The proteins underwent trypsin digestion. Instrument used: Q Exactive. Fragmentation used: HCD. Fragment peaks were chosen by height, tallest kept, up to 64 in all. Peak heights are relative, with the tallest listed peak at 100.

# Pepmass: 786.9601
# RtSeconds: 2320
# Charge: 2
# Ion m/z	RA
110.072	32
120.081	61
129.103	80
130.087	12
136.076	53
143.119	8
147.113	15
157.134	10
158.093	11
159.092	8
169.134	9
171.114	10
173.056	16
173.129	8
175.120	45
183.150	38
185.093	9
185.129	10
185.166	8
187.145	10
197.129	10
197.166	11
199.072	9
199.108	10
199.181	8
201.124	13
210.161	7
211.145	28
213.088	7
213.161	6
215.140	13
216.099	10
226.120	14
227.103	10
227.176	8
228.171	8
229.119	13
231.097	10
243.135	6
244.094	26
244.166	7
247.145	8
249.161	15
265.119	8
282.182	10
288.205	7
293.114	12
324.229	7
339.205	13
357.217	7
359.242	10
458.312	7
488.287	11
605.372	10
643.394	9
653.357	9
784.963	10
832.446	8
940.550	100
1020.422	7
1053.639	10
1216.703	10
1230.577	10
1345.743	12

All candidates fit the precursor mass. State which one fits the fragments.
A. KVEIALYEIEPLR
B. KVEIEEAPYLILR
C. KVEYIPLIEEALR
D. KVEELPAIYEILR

C, i.e. KVEYIPLIEEALR. Matching b and y ions: 6 for A, 6 for B, 10 for C and 6 for D.

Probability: 99%
Peaks accounted for:
  136.076 imm. Y
  158.093 y1-NH3
  175.120 y1
  210.161 b2-H2O
  211.145 b2-NH3
  228.171 b2
  288.205 y2
  324.229 IPL internal
  339.205 b3-H2O
  357.217 b3
  359.242 y3
  488.287 y4
  653.357 PLIEEA internal
  940.550 y8
  1053.639 y9
  1216.703 y10
  1345.743 y11